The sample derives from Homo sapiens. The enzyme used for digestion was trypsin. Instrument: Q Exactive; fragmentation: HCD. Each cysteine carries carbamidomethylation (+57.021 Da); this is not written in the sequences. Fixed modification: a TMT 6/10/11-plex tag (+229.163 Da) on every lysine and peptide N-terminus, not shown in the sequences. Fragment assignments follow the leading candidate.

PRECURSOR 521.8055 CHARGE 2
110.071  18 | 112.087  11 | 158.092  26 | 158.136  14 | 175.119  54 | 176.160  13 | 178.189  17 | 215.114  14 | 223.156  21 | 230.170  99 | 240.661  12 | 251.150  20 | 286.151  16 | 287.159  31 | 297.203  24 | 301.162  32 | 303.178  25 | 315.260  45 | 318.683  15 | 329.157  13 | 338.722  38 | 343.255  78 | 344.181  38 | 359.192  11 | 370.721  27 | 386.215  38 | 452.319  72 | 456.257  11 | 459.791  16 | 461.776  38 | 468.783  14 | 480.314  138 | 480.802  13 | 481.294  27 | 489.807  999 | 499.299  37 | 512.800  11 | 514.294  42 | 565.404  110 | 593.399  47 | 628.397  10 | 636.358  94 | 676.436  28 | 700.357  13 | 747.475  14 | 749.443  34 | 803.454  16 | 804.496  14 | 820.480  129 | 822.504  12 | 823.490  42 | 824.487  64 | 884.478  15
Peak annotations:
m/z 175.119: y1
m/z 303.178: y3
m/z 700.357: y6
m/z 343.255: b1
m/z 480.314: b2
m/z 593.399: b3
m/z 370.721: b4^2
m/z 158.092: y1-NH3
m/z 215.114: y2-NH3
m/z 286.151: y3-NH3
m/z 386.215: y4-CH4SO
m/z 499.299: y5-CH4SO
m/z 636.358: y6-CH4SO
m/z 676.436: b4-CH4SO
m/z 747.475: b5-CH4SO
m/z 804.496: b6-CH4SO
m/z 315.260: a1
m/z 452.319: a2
m/z 565.404: a3
m/z 489.807: parent-CH4SO^2
m/z 512.800: parent-H2O^2
m/z 110.071: imm. H
m/z 112.087: imm. R-NH3
m/z 230.170: cleaved tag
ID: LHIM(ox)AGR
Chance of being right: 0.65
Other candidates: IHLM(ox)AGR (confidence 0.30)
Measured neutral mass: 1041.596 Da